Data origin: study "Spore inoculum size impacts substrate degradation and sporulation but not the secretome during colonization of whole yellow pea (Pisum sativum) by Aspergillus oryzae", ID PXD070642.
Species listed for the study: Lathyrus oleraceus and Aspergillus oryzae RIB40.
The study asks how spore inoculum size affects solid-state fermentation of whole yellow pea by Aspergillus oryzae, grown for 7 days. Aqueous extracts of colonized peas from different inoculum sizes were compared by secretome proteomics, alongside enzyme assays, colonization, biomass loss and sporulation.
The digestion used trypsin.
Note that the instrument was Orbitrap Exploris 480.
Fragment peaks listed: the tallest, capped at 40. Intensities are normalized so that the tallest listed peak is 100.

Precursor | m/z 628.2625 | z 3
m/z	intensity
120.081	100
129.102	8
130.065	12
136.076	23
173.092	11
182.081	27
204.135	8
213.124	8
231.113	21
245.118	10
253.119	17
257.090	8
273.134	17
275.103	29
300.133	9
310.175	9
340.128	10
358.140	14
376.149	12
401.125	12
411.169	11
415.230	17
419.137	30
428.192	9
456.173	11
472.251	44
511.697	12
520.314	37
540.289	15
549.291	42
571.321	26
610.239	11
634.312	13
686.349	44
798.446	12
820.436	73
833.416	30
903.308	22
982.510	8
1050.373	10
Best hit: NEM[Oxidation]HTC[Carbamidomethyl]NFFDVGPNGK, 90%
PTMs: oxidation on M3 and carbamidomethylation on C6
Calculated mass: 1881.7774 Da
Explained intensity: 37%
Cleavages seen: 7 of 15
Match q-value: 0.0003
Protein match: DNA, SC005 (AO090005000327, Q2USR1)
Taxon: Aspergillus oryzae
Measured neutral mass: 1881.766 Da
Order not fixed by the main ion series: N1-N7, P13-N14, G15-K16
Ions assigned:
120.081: F immonium
129.102: y1-H2O
204.135: y2
415.230: y4
472.251: y5
571.321: y6
686.349: y7
833.416: y8
903.308: b7
1050.373: b8